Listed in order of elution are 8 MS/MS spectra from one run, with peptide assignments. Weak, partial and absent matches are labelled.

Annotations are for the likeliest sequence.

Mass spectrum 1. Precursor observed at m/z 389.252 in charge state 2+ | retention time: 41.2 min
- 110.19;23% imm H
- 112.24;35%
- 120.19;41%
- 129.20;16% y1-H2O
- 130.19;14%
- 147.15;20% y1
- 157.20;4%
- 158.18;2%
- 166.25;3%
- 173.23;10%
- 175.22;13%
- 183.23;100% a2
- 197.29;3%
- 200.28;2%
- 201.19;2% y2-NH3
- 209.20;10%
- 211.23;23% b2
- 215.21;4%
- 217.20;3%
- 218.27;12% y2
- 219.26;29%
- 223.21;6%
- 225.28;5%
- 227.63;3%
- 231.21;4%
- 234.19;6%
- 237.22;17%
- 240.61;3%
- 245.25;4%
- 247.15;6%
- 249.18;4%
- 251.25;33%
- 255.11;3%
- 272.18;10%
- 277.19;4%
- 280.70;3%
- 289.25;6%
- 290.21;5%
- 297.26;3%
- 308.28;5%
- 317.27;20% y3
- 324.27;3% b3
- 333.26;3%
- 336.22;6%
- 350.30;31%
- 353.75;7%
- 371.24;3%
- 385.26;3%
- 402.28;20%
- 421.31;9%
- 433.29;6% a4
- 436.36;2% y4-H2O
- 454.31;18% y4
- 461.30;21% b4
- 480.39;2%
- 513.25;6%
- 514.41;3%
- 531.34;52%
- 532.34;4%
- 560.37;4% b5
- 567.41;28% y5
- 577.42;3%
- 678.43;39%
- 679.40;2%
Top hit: [Delta:H(2)C(2)]-ALLHVAK
Estimated confidence: uncertain

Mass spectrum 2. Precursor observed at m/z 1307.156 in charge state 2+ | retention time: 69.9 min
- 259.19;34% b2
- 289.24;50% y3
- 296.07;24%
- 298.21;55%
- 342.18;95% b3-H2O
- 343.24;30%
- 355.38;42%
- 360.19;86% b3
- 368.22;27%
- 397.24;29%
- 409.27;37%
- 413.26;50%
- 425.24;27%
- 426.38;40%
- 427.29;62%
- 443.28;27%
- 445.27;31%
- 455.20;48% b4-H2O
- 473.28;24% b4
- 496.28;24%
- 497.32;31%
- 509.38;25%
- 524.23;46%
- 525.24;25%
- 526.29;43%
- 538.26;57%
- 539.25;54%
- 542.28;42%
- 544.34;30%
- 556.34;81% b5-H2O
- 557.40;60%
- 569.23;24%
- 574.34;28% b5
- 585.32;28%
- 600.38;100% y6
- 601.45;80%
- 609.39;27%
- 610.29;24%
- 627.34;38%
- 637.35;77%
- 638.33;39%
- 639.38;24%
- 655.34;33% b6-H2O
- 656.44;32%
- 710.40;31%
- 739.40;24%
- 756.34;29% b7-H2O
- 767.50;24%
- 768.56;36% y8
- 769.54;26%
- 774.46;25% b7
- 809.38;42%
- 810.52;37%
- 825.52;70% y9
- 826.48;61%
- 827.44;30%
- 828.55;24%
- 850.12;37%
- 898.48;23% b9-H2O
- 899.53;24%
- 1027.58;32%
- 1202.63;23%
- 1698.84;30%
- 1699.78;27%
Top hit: EETITVTAAPAAQESAW[Dioxidation]GPAPTIAAK
Estimated confidence: outside chance

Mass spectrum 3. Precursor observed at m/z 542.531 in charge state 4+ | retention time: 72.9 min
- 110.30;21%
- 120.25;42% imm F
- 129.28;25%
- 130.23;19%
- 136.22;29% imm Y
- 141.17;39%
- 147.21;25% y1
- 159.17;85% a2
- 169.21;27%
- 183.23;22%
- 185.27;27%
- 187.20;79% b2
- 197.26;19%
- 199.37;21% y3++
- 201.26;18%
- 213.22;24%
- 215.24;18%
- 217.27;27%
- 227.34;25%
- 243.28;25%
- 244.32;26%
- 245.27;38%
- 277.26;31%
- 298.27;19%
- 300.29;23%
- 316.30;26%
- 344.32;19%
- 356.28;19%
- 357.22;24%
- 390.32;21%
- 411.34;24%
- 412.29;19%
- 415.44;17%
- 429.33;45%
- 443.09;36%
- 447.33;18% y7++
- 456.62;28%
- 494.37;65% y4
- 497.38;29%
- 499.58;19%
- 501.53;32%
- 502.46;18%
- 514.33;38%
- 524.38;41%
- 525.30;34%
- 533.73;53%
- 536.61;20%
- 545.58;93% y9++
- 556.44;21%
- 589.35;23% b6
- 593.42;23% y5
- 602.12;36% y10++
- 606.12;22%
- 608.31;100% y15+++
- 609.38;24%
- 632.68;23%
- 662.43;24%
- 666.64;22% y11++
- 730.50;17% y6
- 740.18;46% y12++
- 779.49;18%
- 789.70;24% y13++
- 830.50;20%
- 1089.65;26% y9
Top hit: GEASPFVM[Oxidation]ELPVYHVPHIK with an M+1 precursor
Estimated confidence: secure
Calculated monoisotopic mass: 2165.0979 Da; Share of listed intensity explained: 39%

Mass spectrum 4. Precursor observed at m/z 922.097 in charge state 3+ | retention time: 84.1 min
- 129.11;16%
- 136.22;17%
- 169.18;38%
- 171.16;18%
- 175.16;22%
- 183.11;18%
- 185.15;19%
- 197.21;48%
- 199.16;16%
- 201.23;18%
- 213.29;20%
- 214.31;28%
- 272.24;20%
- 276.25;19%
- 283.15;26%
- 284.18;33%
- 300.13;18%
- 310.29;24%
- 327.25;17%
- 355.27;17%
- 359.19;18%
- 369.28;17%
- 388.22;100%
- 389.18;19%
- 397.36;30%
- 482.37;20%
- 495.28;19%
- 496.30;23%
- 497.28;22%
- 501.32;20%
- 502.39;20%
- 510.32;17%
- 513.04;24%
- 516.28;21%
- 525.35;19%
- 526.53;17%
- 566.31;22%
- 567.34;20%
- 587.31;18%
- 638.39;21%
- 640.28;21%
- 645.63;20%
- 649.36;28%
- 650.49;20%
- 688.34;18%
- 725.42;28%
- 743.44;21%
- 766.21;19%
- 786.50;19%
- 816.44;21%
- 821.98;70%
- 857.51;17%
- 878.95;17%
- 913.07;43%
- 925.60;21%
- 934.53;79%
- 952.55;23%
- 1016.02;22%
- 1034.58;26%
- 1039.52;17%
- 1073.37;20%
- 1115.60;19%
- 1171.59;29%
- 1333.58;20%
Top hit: unknown

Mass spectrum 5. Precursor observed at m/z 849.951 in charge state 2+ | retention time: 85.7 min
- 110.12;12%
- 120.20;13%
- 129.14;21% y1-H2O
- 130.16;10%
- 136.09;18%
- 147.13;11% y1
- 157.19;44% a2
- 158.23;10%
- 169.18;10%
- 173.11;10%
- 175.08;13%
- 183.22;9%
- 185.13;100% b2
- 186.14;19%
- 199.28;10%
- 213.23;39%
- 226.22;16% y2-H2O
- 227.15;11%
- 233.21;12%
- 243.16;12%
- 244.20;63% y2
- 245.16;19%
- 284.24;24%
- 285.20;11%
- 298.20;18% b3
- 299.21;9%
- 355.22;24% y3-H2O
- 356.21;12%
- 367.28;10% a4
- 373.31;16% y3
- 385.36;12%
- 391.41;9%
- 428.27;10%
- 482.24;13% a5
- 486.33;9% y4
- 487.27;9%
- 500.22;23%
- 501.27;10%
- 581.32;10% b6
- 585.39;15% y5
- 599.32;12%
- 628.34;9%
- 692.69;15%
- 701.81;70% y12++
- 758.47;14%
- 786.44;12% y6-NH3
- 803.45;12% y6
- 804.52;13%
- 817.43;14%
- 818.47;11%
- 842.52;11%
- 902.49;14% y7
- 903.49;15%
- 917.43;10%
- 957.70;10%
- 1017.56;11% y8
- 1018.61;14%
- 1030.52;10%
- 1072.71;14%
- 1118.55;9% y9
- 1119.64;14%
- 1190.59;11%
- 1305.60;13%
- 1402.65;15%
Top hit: ALLPDATDVW[Dioxidation]VIEPK
Estimated confidence: probable
Calculated monoisotopic mass: 1697.8876 Da; Share of listed intensity explained: 46%

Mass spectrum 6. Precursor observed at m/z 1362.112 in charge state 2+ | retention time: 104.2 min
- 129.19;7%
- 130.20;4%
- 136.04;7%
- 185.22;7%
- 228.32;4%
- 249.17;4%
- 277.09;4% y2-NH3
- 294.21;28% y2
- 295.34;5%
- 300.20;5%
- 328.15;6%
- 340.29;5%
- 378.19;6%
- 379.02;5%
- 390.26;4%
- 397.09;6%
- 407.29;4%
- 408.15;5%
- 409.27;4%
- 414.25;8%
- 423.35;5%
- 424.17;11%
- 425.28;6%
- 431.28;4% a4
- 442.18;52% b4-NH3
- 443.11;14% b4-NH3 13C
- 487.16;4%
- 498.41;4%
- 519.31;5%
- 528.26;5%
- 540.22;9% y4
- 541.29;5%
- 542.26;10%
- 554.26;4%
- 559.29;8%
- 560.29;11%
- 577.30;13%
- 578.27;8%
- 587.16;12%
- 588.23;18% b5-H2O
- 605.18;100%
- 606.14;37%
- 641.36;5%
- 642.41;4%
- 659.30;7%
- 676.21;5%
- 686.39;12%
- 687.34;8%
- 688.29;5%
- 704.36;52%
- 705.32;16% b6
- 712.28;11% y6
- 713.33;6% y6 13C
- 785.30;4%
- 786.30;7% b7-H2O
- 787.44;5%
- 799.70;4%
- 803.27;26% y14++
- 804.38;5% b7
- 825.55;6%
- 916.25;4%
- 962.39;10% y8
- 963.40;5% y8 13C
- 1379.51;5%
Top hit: [Carbamyl]-EGDNFVVLSDILGDEDHLGDMDFK
Estimated confidence: outside chance

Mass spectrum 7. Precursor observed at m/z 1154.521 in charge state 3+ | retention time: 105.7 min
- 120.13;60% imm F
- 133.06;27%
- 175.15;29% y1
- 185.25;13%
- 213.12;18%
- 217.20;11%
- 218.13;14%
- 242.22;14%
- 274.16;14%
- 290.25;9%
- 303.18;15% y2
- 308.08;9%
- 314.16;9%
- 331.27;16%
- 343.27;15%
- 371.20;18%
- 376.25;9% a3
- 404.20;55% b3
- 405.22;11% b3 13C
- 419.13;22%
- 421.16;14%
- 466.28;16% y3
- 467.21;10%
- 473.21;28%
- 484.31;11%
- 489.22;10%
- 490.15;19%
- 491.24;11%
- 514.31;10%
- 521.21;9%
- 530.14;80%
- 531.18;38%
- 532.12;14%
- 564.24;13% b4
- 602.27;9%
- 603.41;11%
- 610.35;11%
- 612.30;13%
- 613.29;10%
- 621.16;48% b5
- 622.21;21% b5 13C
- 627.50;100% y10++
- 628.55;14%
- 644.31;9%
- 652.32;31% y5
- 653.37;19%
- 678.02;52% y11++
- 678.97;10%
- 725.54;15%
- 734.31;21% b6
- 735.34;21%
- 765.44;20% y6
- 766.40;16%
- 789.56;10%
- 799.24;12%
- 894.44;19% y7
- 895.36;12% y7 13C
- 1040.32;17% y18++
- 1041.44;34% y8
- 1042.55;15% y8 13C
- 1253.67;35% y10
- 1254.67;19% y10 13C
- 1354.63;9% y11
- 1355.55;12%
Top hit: C[Pyro-carbamidomethyl]IFC[Carbamidomethyl]GLC[Carbamidomethyl]EEAC[Carbamidomethyl]PTTAIQLTPDFELGEYKR
Estimated confidence: favoured

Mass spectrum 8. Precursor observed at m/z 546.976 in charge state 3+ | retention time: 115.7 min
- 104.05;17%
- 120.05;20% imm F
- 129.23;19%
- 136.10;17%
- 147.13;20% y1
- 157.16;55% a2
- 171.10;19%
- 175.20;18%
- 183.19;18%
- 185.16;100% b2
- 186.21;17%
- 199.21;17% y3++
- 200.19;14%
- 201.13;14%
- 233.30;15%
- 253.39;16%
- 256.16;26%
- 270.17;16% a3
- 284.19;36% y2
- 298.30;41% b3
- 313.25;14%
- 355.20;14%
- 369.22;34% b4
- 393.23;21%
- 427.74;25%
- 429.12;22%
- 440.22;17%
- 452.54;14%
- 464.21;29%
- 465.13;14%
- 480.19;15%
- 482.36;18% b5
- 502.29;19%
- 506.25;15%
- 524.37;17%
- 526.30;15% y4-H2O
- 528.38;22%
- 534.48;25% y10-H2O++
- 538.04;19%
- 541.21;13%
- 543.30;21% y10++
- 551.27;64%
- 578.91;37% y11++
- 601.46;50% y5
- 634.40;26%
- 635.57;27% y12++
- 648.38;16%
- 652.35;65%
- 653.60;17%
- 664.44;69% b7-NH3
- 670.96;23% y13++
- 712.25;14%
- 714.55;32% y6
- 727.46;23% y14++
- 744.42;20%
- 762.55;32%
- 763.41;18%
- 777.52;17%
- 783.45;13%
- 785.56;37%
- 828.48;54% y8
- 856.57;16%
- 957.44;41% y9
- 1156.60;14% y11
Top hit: LAIALAQEGGIGFIHK with an M+1 precursor
Estimated confidence: favoured
Other possibilities: LAIALAQ[Deamidated]EGGIGFIHK [outside chance]

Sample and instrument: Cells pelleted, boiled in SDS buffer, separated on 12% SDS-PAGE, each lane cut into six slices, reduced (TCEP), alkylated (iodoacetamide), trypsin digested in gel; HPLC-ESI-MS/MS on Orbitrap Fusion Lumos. Sample conditions: organism: Salmonella enterica serovar Typhimurium; material: cells; medium: M9CA medium with glucose. The protease here was trypsin. The instrument was Orbitrap Fusion Lumos. Expect fragment mass errors of up to 0.5 m/z.